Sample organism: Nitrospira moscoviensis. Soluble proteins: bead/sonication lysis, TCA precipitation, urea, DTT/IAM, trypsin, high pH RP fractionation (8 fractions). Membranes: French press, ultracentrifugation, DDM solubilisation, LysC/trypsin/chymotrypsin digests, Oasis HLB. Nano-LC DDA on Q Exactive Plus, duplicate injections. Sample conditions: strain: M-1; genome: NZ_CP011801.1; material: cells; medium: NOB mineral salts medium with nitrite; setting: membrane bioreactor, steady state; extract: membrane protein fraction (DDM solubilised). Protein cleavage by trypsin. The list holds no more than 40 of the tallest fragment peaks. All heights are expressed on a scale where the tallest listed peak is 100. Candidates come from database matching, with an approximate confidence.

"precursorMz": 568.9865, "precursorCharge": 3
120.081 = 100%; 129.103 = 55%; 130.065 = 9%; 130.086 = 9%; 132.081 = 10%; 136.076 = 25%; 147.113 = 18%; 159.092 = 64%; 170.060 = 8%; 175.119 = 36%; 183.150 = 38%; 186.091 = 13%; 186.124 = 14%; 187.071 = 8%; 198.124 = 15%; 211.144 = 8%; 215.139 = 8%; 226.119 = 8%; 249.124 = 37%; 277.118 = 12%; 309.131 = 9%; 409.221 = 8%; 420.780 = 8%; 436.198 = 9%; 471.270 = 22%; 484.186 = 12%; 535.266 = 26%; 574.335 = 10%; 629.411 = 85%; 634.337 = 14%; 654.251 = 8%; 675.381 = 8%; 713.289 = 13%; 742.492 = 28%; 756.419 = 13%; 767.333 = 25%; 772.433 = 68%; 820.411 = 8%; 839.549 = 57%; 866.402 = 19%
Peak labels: 175.119 -> y(1) +R, 629.411 -> y(5), 742.492 -> y(6) +I, 839.549 -> y(7) +P, 767.333 -> b(7), 866.402 -> b(8) +V, 215.139 -> a(2)
Candidates: {"IEGHTDNVPIGVK[+57.0215]LR": "35%"}
Neutral mass: 1703.938 Da